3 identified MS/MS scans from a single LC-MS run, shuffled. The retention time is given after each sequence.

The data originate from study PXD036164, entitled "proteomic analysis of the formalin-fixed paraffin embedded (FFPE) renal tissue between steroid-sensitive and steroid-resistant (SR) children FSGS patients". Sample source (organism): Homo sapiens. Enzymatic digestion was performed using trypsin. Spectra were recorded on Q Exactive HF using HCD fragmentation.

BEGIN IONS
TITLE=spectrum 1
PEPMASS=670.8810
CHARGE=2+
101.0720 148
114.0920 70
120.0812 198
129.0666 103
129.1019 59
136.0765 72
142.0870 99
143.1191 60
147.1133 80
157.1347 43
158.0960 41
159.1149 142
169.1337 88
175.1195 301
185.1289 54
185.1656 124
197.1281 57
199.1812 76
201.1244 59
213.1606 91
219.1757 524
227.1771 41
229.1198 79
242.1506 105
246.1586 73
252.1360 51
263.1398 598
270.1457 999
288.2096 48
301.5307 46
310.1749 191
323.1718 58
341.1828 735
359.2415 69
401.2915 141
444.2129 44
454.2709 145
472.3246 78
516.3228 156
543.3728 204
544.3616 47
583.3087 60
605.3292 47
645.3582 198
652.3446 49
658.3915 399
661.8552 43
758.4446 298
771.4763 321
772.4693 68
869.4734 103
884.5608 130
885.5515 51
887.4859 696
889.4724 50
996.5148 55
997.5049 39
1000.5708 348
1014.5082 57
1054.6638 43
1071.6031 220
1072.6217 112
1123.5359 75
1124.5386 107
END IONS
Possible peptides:
* (fo)-IQAIELEDLLR (very likely)
Marked peaks: 175.1195 (y1); 401.2915 (y3); 516.3228 (y4); 645.3582 (y5); 758.4446 (y6); 887.4859 (y7); 1000.5708 (y8); 1071.6031 (y9); 142.0870 (b1); 270.1457 (b2); 341.1828 (b3); 454.2709 (b4); 583.3087 (b5); 869.4734 (y7-H2O); 252.1360 (b2-H2O); 323.1718 (b3-H2O); 114.0920 (a1); 242.1506 (a2); 157.1347 (internal AI-CO); 185.1289 (internal AI); 199.1812 (internal LL-CO); 201.1244 (internal DL-CO); 227.1771 (internal LL); 229.1198 (internal DL); 101.0720 (imm. Q)
Recorded at 72.8 min

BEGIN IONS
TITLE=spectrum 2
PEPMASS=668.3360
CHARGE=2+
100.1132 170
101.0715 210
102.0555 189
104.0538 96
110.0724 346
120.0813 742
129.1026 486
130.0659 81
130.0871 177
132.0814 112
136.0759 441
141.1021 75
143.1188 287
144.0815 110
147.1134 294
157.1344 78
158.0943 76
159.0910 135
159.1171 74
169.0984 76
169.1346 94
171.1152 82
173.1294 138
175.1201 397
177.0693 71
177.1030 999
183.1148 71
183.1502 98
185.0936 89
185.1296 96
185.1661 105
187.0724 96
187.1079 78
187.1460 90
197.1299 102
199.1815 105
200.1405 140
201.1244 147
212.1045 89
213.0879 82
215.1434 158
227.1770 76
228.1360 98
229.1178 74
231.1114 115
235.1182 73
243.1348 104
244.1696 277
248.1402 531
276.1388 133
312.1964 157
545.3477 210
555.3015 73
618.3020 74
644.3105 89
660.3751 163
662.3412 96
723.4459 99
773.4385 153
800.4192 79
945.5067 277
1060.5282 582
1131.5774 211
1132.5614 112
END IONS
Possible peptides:
* (cam)-FADGDLDAVLSR (very likely)
Marked peaks: 175.1201 (y1); 545.3477 (y5); 660.3751 (y6); 945.5067 (y9); 1060.5282 (y10); 1131.5774 (y11); 276.1388 (b2); 158.0943 (y1-NH3); 177.1030 (a1); 248.1402 (a2); 120.0813 (imm. F)
Recorded at 42.6 min

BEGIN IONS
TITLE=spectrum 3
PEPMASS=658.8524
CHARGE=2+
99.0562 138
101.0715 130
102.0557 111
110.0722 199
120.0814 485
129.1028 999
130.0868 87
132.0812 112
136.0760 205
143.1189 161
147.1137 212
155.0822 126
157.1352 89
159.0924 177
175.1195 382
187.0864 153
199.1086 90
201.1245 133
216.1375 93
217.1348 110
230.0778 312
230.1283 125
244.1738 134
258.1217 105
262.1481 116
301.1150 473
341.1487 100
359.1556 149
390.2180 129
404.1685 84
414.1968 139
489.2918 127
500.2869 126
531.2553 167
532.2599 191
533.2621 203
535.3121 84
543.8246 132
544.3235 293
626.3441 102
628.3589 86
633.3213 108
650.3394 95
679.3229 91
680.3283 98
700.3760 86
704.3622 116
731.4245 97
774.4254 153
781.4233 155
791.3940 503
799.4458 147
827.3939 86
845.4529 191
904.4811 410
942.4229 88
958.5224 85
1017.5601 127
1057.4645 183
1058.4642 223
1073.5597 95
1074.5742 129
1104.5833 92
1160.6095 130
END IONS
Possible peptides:
* (cam)-VSDLAGLDVGWK (very likely)
Marked peaks: 147.1137 (y1); 390.2180 (y3); 489.2918 (y4); 774.4254 (y7); 845.4529 (y8); 958.5224 (y9); 1073.5597 (y10); 1160.6095 (y11); 359.1556 (b3); 130.0868 (y1-NH3); 700.3760 (y6-NH3); 341.1487 (b3-H2O); 129.1028 (a1); 216.1375 (a2); 650.3394 (precursor-NH3^2+); 159.0924 (imm. W)
Recorded at 43.7 min